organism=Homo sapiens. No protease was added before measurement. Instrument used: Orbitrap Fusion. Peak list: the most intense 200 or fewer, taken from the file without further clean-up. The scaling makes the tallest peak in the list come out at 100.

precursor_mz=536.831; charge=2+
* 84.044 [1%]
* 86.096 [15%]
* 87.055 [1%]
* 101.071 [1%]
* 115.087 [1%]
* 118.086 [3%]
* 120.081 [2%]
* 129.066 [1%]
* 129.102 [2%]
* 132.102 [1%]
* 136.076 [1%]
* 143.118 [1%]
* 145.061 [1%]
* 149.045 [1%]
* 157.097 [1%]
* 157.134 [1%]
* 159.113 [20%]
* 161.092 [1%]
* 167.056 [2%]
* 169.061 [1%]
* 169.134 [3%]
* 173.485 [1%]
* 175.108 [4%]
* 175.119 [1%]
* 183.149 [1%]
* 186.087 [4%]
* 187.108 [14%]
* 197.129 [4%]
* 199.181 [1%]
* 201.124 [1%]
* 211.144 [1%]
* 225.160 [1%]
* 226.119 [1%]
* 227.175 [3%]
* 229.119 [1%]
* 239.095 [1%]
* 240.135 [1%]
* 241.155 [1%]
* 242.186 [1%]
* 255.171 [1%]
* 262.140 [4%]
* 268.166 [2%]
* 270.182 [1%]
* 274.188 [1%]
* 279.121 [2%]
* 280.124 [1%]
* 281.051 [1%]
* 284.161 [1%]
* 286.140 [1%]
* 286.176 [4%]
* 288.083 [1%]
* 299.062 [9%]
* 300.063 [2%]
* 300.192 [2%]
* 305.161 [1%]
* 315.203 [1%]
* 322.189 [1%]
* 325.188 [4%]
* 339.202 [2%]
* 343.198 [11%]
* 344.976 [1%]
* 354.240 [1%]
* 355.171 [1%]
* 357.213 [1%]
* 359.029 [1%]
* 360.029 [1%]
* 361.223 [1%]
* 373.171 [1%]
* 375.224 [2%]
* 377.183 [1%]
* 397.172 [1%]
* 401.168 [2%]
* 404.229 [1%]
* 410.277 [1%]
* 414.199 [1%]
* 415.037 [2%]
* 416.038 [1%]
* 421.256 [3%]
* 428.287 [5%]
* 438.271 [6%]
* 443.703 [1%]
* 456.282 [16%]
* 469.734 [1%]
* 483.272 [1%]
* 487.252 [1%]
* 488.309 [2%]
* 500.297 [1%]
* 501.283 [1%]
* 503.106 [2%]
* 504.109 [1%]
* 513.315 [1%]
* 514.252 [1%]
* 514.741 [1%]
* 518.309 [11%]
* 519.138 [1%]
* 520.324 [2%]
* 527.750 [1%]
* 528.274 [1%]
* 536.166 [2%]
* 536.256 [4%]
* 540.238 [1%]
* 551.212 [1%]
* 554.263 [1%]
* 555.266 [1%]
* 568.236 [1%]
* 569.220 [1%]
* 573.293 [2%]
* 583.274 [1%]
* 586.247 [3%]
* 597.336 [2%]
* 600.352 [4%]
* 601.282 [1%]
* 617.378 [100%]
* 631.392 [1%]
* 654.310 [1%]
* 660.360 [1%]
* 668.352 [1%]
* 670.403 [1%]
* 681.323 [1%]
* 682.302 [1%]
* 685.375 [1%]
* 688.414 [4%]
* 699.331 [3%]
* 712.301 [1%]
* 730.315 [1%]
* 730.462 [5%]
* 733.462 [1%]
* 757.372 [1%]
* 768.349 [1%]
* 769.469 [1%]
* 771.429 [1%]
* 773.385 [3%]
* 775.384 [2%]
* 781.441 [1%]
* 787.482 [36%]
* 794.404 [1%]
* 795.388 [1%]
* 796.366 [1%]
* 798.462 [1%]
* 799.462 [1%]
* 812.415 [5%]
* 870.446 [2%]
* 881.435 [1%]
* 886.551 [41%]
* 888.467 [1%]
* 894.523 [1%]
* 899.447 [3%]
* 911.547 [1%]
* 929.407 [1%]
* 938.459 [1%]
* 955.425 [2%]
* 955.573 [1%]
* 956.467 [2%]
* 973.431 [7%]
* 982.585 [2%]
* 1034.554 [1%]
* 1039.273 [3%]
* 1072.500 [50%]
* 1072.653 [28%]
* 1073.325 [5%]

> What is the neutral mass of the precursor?
The expression (m/z − 1.00728) × 2 evaluates to 1071.647 Da.

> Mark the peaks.
y1 +V (118.086); y2 +R (274.188); y3 +F (421.256); y4 +V (520.324); y5 +P (617.378); y6 +I (730.462); y7 +G (787.482); y8 +V (886.551); b2 +SV (187.108); b3 +V (286.176); b4 +G (343.198); b5 +I (456.282); b9 (955.573); y3-NH3 (404.229); y5-NH3 (600.352); b3-H2O (268.166); b4-H2O (325.188); b5-H2O (438.271); a2 (159.113); a4 (315.203); a5 (428.287); precursor (1072.653); int(VG-CO) (129.102); int(VG) (157.097); int(PV-CO) (169.134); int(IP-CO) (183.149); int(PV) (197.129); int(IP) (211.144); int(VGI) (270.182); int(PVFR) (500.297); imm L/I (86.096); imm F (120.081)

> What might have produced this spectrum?
SVVGIPVFRV
Probability: 99%

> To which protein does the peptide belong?
U6 snRNA (guanine-N(2))-methyltransferase THUMPD2 (THUMPD2, Q9BTF0), residues 260 to 269.

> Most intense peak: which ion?
That peak, m/z 617.378, is y5: the last 5 residues (PVFRV), charge 1+.

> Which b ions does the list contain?
b2, b3, b4, b5 and b9.